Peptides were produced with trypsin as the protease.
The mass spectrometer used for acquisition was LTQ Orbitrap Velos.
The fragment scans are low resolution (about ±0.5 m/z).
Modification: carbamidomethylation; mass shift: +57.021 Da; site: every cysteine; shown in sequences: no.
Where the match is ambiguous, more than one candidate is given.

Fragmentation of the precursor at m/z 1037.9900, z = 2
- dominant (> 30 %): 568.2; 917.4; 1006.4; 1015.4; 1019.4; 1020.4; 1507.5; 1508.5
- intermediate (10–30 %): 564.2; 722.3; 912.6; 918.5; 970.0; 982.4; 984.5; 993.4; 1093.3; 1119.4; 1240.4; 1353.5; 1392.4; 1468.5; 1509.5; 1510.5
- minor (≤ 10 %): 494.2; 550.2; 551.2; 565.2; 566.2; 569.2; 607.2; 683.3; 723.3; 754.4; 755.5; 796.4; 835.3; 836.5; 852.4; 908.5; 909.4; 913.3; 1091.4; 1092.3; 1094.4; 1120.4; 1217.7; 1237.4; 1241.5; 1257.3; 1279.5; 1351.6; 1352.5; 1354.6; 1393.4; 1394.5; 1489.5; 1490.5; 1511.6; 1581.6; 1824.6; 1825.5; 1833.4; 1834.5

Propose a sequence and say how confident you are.
HLNEIDLFHCIDPNDSK(+8)
Confidence: confident, 99%
Other contenders: -

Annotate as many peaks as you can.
[(568.2, "y(5)+"), (683.3, "y(6)+"), (796.4, "y(7)+"), (1093.3, "y(9)+"), (1240.4, "y(10)+"), (1353.5, "y(11)+"), (1468.5, "y(12)+"), (1581.6, "y(13)+"), (1824.6, "y(15)+"), (912.6, "y(15)++"), (494.2, "b(4)+"), (607.2, "b(5)+"), (722.3, "b(6)+"), (835.3, "b(7)+"), (982.4, "b(8)+"), (1119.4, "b(9)+"), (1279.5, "b(10)+"), (1392.4, "b(11)+"), (1507.5, "b(12)+"), (917.4, "b(15)++"), (550.2, "y(5)-H2O+"), (1489.5, "b(12)-H2O+"), (1490.5, "b(12)-NH3+"), (1091.4, "a(9)+"), (569.2, "y(5)+ isotope"), (723.3, "b(6)+ isotope"), (836.5, "b(7)+ isotope"), (1094.4, "y(9)+ isotope"), (1120.4, "b(9)+ isotope"), (1241.5, "y(10)+ isotope"), (1354.6, "y(11)+ isotope"), (1393.4, "b(11)+ isotope"), (1508.5, "b(12)+ isotope"), (1825.5, "y(15)+ isotope")]

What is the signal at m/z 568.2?
The peak at m/z 568.2 is assigned to y(5)+, which represents the last 5 residues (PNDSK), charge 1+.

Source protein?
Prostaglandin E synthase 3 (PTGES3, Q15185), residues 49 to 65.